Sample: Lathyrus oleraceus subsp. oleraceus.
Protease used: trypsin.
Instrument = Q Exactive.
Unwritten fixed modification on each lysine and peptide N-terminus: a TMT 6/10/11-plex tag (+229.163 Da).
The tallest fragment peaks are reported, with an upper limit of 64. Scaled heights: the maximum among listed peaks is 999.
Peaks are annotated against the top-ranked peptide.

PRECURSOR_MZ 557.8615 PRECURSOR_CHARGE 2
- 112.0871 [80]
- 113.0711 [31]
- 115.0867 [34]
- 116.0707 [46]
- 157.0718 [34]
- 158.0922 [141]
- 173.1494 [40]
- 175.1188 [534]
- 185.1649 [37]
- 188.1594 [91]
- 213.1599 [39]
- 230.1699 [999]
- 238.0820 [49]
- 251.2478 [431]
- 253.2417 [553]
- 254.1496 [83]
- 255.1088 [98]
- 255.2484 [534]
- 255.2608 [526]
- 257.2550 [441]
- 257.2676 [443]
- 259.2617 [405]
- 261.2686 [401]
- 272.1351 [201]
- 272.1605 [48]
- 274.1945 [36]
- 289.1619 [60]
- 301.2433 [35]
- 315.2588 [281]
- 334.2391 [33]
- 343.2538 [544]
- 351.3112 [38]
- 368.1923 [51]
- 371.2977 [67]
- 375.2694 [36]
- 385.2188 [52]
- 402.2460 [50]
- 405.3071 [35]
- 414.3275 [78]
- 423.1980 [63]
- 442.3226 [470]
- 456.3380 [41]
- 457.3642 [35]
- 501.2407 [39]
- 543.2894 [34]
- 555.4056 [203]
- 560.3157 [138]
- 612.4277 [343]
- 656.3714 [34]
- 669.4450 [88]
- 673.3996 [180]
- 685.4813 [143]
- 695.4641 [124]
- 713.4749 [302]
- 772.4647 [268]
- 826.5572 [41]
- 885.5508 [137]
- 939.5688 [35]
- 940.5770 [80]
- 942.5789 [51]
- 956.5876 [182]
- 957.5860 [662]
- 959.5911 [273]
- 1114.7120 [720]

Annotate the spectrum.
y1 +R at 175.1188 | y2 +N at 289.1619 | y3 +L at 402.2460 | y5 +GT at 560.3157 | y6 +L at 673.3996 | y7 +V at 772.4647 | b1 +L at 343.2538 | b2 +V at 442.3226 | b3 +L at 555.4056 | b4 +G at 612.4277 | b5 +T at 713.4749 | b6 +L at 826.5572 | y1-NH3 at 158.0922 | y2-NH3 at 272.1351 | y3-NH3 at 385.2188 | y5-NH3 at 543.2894 | y6-NH3 at 656.3714 | b5-H2O at 695.4641 | a1 at 315.2588 | a2 at 414.3275 | a5 at 685.4813 | p at 1114.7120 | int(LGT-H2O) at 254.1496 | int(LGT) at 272.1605 | Imm-R-NH3 at 112.0871 | intact tag at 230.1699

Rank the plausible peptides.
LVLGTLNR
Certainty: very high, 99%

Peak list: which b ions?
b1, b2, b3, b4, b5 and b6.

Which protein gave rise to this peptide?
C2H2-type domain-containing protein (KIW84_057156, A0A9D4X544, Pisum sativum), residues 57 to 64.

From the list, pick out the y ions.
y1, y2, y3, y5, y6 and y7.